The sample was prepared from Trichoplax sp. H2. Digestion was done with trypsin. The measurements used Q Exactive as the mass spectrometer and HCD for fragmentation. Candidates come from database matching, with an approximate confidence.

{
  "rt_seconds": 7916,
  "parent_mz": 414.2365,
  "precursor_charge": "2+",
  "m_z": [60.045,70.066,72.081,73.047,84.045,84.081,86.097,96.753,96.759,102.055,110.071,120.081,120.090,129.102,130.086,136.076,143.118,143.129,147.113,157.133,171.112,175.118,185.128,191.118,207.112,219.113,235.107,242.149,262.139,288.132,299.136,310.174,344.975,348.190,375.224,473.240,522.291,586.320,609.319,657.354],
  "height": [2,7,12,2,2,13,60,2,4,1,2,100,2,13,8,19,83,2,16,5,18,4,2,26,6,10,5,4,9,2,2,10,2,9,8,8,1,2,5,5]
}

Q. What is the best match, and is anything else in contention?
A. GLALYYK (confidence 99%)

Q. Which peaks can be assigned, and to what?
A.
m/z 84.081: immonium K-NH3
m/z 86.097: immonium L/I
m/z 129.102: y1-H2O
m/z 130.086: y1-NH3
m/z 136.076: immonium Y
m/z 143.118: a2
m/z 147.113: y1
m/z 157.133: int(LA-CO)
m/z 171.112: b2
m/z 185.128: int(LA)
m/z 242.149: b3
m/z 310.174: y2
m/z 348.190: int(ALY)
m/z 473.240: y3
m/z 586.320: y4
m/z 657.354: y5

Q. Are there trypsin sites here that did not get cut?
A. There are none.

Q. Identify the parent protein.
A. DUF4440 domain-containing protein (TRIADDRAFT_63889, B3RW04, Trichoplax adhaerens), residues 101 to 107.